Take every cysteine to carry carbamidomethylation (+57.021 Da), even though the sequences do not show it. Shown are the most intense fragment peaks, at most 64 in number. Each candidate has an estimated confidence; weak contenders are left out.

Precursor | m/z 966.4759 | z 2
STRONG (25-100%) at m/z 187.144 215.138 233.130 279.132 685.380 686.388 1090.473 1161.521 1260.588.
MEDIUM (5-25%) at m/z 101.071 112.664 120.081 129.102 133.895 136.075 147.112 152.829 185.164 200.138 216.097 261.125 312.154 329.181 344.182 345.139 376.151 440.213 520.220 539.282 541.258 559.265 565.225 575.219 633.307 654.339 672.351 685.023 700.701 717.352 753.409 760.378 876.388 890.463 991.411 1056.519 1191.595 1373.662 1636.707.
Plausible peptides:
1. TLESQLVAVN[Deamidated]NELDEEK | 95%
Calculated mass: 1930.9371 Da | Precursor error: +0.1 ppm | Intensity explained: 59% | Cleavages seen: 11 of 16 | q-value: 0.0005
Peak labels: 101.071 is imm Q | 129.102 is y1-H2O+ | 147.112 is y1+ | 187.144 is a2+ | 215.138 is b2+ | 216.097 is int. SQ | 329.181 is int. SQL | 344.182 is b3+ | 345.139 is int. ESQ | 520.220 is y4+ | 541.258 is b5-H2O+ | 559.265 is b5+ | 633.307 is y5+ | 654.339 is b6-H2O+ | 672.351 is b6+ | 753.409 is b7-H2O+ | 876.388 is y7+ | 991.411 is y8+ | 1090.473 is y9+ | 1161.521 is y10+ | 1260.588 is y11+ | 1373.662 is y12+

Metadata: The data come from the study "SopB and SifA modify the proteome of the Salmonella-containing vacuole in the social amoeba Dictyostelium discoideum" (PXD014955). The study covers Dictyostelium discoideum and Salmonella enterica subsp. enterica serovar Typhimurium str. 14028S. Enzyme used for proteolysis: trypsin. The peptide ions were fragmented by HCD; the mass spectrometer was Q Exactive.